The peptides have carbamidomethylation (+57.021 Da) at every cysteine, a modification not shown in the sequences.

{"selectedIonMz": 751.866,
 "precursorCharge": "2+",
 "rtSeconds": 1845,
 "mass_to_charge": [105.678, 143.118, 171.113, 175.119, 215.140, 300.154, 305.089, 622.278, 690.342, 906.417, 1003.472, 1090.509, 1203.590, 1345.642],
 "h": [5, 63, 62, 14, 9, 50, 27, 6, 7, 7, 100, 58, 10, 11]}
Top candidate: AVELSPSEVESAER - high, 90%
Chemical formula: C62H103N17O26 | Intensity explained: 86% | Measured neutral mass: 1501.717 Da | Residues the ladder does not order: A1-V2, S7-E8, V9-E13
Identified fragments: a2 at 143.118; b2 at 171.113; y1 at 175.119; b3 at 300.154; y6 at 690.342; y8 at 906.417; y9 at 1003.472; y10 at 1090.509; y11 at 1203.590

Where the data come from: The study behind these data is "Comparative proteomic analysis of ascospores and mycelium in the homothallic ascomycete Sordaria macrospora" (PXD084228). Taxonomy: Sordaria macrospora. The protein sample was treated with trypsin for digestion. Note that the data were acquired on Q Exactive HF with HCD fragmentation.